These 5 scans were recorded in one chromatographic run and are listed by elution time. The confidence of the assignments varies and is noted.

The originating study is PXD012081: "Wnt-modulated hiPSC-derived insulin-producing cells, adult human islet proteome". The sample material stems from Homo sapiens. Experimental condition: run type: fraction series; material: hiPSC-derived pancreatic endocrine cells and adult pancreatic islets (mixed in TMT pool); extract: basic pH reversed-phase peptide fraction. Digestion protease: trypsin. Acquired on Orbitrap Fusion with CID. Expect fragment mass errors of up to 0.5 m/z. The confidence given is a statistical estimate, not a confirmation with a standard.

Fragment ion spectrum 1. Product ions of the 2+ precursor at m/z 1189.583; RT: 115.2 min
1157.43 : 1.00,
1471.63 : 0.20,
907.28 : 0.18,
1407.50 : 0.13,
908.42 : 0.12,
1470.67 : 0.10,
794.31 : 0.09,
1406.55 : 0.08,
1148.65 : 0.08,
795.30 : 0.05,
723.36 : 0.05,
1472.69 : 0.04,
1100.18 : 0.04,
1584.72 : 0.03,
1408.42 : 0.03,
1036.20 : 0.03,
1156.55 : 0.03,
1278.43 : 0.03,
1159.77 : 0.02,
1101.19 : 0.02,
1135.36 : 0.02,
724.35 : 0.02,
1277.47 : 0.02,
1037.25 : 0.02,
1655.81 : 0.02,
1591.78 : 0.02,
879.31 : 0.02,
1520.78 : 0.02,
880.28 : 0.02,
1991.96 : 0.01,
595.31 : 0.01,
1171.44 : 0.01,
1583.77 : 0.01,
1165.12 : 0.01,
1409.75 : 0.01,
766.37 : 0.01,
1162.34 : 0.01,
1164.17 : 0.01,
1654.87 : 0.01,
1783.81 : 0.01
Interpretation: [TMT6plex]-TTYQALPC[Carbamidomethyl]LPSM[Oxidation]YGYPNR at M+1
Posterior probability: 0.80
Other candidates: [TMT6plex]-TTYQALPC[Carbamidomethyl]LP[Oxidation]SMYGYPNR at M+1 (confidence 0.05)
Annotation for the first candidate: b_4 (723.36) | b_4 isotope (724.35) | b_5 (794.31) | b_5 isotope (795.30) | b_6 (907.28) | b_6 isotope (908.42) | y_9 (1100.18) | y_9 isotope (1101.19) | b_9 (1277.47) | y_12 (1470.67)

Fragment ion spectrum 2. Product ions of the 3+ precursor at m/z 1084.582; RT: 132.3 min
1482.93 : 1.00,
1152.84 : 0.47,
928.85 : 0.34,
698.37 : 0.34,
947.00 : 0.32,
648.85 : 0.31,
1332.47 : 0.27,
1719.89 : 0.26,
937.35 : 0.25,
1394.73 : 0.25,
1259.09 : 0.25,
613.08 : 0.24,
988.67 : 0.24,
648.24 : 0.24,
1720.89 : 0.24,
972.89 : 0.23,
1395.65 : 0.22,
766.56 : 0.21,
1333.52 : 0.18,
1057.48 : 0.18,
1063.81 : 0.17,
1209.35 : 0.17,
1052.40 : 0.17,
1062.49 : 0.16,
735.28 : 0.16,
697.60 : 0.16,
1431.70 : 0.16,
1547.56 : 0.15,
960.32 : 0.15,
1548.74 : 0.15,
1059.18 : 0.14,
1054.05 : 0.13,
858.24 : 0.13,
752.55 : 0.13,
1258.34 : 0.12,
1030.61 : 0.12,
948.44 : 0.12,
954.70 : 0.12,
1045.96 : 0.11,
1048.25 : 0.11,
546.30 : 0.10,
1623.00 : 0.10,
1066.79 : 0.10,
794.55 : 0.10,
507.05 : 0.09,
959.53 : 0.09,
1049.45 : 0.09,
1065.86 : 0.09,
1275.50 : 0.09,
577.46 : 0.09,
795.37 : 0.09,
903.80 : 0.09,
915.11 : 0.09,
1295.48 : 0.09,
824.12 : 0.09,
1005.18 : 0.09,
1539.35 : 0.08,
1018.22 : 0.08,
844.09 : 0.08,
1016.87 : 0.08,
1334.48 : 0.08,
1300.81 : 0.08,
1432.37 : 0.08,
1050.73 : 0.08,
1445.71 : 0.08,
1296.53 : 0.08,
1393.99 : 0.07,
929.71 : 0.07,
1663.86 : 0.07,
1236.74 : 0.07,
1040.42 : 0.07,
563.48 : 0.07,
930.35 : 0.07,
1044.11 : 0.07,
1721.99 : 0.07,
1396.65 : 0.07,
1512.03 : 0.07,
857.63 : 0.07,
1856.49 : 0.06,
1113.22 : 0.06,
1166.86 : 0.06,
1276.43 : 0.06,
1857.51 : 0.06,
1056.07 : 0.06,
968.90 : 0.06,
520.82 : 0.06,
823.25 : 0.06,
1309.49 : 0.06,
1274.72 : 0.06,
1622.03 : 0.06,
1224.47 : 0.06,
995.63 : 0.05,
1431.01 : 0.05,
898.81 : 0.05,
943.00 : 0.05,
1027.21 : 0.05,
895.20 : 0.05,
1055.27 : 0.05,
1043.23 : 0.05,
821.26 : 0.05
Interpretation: [TMT6plex]-C[Carbamidomethyl]PK[TMT6plex]PVIAAVHGGC[Carbamidomethyl]IGGGVDLVTAC[Carbamidomethyl]DIR at M+1
Posterior probability: 0.99
Annotation: b_5^2+ (520.82) | b_6^2+ (577.46) | b_7^2+ (613.08) | b_8^2+ (648.85) | b_9^2+ (698.37) | y_6 (735.28) | b_10^2+ (766.56) | b_13^2+ (903.80) | y_18^2+ (928.85) | y_8-17 (930.35) | y_26^3+ (954.70) | b_14^2+ (960.32) | b_15^2+ or b_25^3+ (988.67) | b_16^2+ (1016.87) | b_17^2+ (1045.96) | y_9 (1062.49) | b_19^2+ (1152.84) | b_20^2+ (1209.35) | b_21^2+ (1259.09) | y_12 (1275.50) | y_12 isotope (1276.43) | y_13 (1332.47) | y_13 isotope (1333.52) | b_9 (1394.73) | b_9 isotope (1395.65) | y_26^2+ (1431.70) | y_14 (1445.71) | y_17 (1719.89) | y_17 isotope (1720.89)

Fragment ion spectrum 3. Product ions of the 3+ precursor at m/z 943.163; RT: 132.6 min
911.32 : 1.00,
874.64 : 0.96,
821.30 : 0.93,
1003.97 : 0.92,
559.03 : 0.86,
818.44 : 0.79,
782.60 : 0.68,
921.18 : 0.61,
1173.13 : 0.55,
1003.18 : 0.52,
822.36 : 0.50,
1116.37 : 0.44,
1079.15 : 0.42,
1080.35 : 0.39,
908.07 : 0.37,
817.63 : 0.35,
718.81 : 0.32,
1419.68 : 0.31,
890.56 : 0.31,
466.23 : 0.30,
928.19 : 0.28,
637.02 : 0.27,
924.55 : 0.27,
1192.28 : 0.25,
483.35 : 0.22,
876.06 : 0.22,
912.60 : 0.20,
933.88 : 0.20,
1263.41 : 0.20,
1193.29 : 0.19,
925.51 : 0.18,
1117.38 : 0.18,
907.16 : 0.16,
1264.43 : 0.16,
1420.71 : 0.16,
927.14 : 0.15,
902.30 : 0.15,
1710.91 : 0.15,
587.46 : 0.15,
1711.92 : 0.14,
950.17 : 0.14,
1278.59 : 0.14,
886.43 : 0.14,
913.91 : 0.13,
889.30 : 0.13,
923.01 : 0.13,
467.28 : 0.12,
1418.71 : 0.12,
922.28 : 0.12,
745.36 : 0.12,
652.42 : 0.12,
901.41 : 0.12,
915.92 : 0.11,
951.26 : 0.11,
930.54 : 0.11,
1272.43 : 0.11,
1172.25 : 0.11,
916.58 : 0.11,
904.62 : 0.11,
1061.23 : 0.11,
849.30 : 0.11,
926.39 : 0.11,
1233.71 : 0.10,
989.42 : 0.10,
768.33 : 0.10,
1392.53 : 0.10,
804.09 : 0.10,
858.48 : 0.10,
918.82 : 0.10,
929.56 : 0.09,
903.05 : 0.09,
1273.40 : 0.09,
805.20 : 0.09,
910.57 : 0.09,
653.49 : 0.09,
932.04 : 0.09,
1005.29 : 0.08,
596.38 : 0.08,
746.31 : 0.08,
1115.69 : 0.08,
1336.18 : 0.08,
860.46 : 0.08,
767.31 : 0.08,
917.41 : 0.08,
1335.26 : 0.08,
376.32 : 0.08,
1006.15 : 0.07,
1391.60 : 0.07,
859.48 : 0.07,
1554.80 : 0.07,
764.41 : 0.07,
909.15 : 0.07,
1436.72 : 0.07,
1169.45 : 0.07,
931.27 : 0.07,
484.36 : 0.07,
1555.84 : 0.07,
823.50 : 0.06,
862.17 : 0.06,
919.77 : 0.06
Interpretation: [TMT6plex]-RVPAN[Deamidated]YADGVYQALEEPQLPNPR
Posterior probability: 0.85
Other candidates: another sequence or form (confidence 0.15)
Annotation: b_6^2+ (466.23) | b_8^2+ (559.03) | b_11^2+ (718.81) | b_5 (768.33) | b_12^2+ (782.60) | b_13^2+ (818.44) | y_7 (821.30) | y_7 isotope (822.36) | b_14^2+ (874.64) | b_6 (931.27) | y_8 (950.17) | b_16^2+ (1003.97) | y_9 (1079.15) | b_18^2+ (1116.37) | y_21^2+ (1172.25) | b_19^2+ (1173.13) | y_10 (1192.28) | y_10 isotope (1193.29) | y_11 (1263.41) | y_11 isotope (1264.43) | b_21^2+ (1278.59) | y_12 (1391.60) | b_11 (1436.72) | y_13 (1554.80) | y_13 isotope (1555.84)

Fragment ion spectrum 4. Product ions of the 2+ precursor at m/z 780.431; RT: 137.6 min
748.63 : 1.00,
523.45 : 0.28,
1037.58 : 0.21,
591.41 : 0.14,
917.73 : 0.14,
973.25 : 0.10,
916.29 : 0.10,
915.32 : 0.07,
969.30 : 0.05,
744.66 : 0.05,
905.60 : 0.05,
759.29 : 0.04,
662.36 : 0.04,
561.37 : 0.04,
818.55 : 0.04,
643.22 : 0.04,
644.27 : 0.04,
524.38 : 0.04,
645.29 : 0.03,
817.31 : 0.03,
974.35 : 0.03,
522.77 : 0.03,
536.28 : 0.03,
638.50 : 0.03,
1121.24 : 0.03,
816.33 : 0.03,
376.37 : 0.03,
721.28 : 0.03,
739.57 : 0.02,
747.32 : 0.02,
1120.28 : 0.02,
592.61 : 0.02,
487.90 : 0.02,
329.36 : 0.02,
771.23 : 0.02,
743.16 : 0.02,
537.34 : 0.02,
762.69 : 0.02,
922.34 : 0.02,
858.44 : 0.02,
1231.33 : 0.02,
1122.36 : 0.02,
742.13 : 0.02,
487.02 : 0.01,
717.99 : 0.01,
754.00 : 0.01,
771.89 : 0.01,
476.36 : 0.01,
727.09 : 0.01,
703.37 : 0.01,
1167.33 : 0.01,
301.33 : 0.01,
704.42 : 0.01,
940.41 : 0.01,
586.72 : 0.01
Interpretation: [TMT6plex]-VFDAIM[Oxidation]N[Deamidated]FK[TMT6plex]
Posterior probability: 0.99
Annotation: y_1 (376.37) | y_2 (523.45) | y_2 isotope (524.38) | b_3 (591.41) | y_3 (638.50) | b_4 (662.36) | b_7 (1037.58)

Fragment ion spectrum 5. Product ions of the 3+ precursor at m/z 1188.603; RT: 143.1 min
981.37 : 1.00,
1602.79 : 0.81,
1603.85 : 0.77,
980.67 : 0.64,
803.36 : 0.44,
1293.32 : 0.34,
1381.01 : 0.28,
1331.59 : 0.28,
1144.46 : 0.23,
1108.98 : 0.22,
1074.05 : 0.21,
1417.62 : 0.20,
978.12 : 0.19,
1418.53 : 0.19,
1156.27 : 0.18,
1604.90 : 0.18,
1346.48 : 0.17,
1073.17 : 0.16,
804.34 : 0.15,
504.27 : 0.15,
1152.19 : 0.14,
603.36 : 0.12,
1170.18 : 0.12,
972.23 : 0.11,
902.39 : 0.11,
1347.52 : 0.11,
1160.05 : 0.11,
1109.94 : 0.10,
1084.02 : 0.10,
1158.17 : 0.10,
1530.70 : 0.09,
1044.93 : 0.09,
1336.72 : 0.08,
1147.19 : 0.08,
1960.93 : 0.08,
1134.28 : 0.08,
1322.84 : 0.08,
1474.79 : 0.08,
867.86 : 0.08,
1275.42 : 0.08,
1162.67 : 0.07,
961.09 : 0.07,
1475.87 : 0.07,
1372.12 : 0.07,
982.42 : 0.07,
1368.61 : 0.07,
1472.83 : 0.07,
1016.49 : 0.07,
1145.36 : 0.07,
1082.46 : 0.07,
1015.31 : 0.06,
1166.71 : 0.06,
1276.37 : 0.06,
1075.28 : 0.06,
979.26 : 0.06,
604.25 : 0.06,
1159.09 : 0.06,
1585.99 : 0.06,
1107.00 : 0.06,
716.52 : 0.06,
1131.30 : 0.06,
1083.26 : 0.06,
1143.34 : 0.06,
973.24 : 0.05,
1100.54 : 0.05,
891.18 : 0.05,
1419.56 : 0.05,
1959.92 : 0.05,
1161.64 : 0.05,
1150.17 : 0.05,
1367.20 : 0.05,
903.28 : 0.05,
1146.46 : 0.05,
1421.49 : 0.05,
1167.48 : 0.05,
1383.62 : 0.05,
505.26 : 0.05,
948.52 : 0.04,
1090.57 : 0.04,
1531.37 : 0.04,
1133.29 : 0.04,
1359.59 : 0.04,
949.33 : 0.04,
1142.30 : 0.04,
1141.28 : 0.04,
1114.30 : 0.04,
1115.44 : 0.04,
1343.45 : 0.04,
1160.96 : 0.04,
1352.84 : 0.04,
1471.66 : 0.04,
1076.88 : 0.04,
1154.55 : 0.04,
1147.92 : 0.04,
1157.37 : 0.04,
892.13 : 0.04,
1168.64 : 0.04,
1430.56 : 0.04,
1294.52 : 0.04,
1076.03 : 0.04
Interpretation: [TMT6plex]-TQEDTSSPLSAAGQPENM[Oxidation]DSQQLVSLVQK[TMT6plex] at M+1
Posterior probability: 0.90
Other candidates: [TMT6plex]-TQEDTSSPLSAAGQP[Oxidation]ENMDSQQLVSLVQK[TMT6plex] at M+1 (confidence 0.05)
Annotation for the first candidate: y_2 (504.27) | y_2 isotope (505.26) | y_3 (603.36) | y_3 isotope (604.25) | y_4 (716.52) | y_5 (803.36) | y_6 (902.39) | y_6 isotope (903.28) | b_17^2+ or y_15-18^2+ (972.23) | y_15^2+ (981.37) | y_16^2+ (1044.93) | y_17^2+ (1074.05) | y_18^2+ (1108.98) | y_19^2+ (1144.46) | b_10 (1275.42) | b_10 isotope (1276.37) | y_22^2+ (1293.32) | b_23^2+ (1331.59) | y_23^2+ (1336.72) | b_11 (1346.48) | b_11 isotope (1347.52) | b_24^2+ (1381.01) | b_12 (1417.62) | b_12 isotope (1418.53) | y_25^2+ (1430.56) | b_13 (1474.79) | b_13 isotope (1475.87) | b_27^2+ (1530.70) | b_14 (1602.79) | b_14 isotope (1603.85) | y_15 (1960.93)